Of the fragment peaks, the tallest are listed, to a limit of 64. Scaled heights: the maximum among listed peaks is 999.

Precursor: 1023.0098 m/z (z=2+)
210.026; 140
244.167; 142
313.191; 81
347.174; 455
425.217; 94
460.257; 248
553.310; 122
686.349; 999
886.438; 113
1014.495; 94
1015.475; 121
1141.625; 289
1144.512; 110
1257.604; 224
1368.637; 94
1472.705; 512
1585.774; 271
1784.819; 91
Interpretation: FAQLLSQLEEAEPAQQKD (0.90)
Elemental formula: C89H141N23O32; Precursor mass error: -3.1 ppm; Bonds covered: 8 of 17; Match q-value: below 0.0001
Assigned peaks: internal AQL 313.191; b3+ 347.174; internal PAQQ 425.217; b4+ 460.257; internal PAQQK 553.310; y6+ 686.349; y8+ 886.438; p-NH3++ 1014.495; y9+ 1015.475; y10+ 1144.512; y11+ 1257.604; y12-NH3+ 1368.637; y13+ 1472.705; y14+ 1585.774

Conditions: Digested with trypsin. Instrument used: Q Exactive.